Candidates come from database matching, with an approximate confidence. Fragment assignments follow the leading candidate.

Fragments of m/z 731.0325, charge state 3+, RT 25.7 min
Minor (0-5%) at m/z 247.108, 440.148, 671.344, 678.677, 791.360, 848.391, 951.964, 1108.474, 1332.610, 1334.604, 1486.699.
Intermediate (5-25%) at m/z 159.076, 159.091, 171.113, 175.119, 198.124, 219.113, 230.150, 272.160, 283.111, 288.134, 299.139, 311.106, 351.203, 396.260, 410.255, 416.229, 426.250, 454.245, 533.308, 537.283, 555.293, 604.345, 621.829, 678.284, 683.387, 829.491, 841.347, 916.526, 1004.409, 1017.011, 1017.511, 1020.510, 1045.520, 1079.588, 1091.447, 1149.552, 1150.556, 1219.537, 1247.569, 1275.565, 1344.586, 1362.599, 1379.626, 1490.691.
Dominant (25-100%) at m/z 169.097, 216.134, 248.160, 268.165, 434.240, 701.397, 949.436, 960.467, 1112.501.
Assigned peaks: 159.08 is b2, 159.09 is imm W, 169.10 is int PA, 171.11 is int GI, 198.12 is int SK-H2O, 216.13 is int SK, 230.15 is y2-H2O, 248.16 is y2, 268.17 is int PAV, 272.16 is b3, 288.13 is int WT, 351.20 is y6++, 396.26 is int KPAV, 416.23 is y3-H2O, 434.24 is y3, 454.25 is int PAVW, 533.31 is y4, 555.29 is int PAVWT, 604.35 is y5, 621.83 is y10++, 671.34 is b7, 683.39 is y6-H2O, 701.40 is y6, 829.49 is y7, 916.53 is y8, 949.44 is b9, 960.47 is y16++, 1017.01 is y17++, 1017.51 is y17++ isotope, 1045.52 is y18++, 1079.59 is y9, 1112.50 is b10, 1247.57 is a11, 1275.57 is b11, 1334.60 is a12, 1344.59 is b12-H2O, 1362.60 is b12, 1490.69 is b13
Likeliest peptide: TGIGADRYDYYSKPAVWTK (99%)
Modifications: none | Chemical formula: C101H147N25O30 | Intensity explained: 78% | Bonds covered: 13 of 18 | From protein: Exported protein (VSAL_I1554, B6ELS1) | Residues: 216-234 | Residues whose order the peaks leave open: G4-R7, Y8-D9, T18-K19

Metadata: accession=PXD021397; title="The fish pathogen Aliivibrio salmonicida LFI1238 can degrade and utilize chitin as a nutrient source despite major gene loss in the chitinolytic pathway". The biological source of the sample is Aliivibrio salmonicida LFI1238. Experimental condition: strain: LFI1238; medium: minimal medium with 1% beta-chitin as sole carbon source; time: mid-exponential phase. Proteins were cut into peptides with trypsin. Fragmentation: HCD; instrument: Q Exactive.